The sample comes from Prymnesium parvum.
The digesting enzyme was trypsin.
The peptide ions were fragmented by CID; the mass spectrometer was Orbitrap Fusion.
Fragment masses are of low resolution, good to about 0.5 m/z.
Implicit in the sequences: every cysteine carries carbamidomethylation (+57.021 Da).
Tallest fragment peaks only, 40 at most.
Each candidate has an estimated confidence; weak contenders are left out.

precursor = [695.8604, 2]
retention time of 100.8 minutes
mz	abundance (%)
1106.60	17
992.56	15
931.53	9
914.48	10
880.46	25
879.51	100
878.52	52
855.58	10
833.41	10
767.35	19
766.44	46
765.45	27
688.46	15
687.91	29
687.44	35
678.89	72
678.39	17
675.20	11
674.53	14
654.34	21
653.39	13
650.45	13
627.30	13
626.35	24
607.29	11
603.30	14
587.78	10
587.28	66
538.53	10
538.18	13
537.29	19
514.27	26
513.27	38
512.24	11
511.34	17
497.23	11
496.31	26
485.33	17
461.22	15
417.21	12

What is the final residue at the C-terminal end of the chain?
Lysine, K.

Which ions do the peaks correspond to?
537.29 [y4] | 650.45 [y5] | 765.45 [y6] | 878.52 [y7] | 513.27 [b5] | 626.35 [b6] | 496.31 [b5-17] | 485.33 [a5] | 497.23 [b5-17+i] | 627.30 [b6+i]

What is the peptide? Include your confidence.
ADVNILDINFEK
Match confidence: 99%

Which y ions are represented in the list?
y4, y5, y6 and y7.

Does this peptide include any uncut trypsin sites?
The peptide contains none.

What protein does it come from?
Uncharacterized protein (AB1Y20_012737, A0AB34ILH2), residues 3848 to 3859.

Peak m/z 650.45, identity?
At m/z 650.45: y5, corresponding to the last 5 residues (INFEK), charge 1+.